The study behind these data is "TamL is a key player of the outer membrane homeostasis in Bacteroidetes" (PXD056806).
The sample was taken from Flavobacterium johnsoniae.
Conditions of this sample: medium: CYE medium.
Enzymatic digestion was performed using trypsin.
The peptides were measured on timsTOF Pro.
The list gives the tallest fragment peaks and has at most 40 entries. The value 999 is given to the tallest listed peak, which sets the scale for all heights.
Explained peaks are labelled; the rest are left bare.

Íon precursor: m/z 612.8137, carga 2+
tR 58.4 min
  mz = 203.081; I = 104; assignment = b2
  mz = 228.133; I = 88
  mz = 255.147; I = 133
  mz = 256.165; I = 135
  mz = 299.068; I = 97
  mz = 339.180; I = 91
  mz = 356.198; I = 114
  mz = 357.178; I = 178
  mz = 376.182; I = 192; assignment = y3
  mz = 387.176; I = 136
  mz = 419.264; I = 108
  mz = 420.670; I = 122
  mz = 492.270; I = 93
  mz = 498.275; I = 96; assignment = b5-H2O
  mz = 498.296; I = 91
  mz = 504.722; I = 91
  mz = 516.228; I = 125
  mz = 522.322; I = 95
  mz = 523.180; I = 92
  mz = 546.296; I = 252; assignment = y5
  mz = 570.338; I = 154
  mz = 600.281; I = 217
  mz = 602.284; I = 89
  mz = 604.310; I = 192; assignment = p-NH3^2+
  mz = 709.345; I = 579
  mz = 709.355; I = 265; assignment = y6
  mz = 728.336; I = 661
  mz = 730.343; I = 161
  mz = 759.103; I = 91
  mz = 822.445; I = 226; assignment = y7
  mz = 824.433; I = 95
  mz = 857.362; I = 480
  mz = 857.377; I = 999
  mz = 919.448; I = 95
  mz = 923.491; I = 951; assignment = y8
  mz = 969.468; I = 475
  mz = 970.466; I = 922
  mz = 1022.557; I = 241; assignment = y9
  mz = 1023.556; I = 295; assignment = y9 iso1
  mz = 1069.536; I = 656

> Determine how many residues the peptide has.
The peptide is 11 residues long.

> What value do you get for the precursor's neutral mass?
In daltons, 1223.613, from (m/z − 1.00728) × 2.

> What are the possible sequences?
AMVTIYGLNDK
Match confidence: 90%

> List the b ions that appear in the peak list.
b2.

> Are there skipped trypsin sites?
Zero.

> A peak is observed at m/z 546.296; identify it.
Identity of m/z 546.296: y5 - the last 5 residues (GLNDK), charge 1+.

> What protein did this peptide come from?
ATP-dependent zinc metalloprotease FtsH (ftsH, A5FGN4), residues 540 to 550.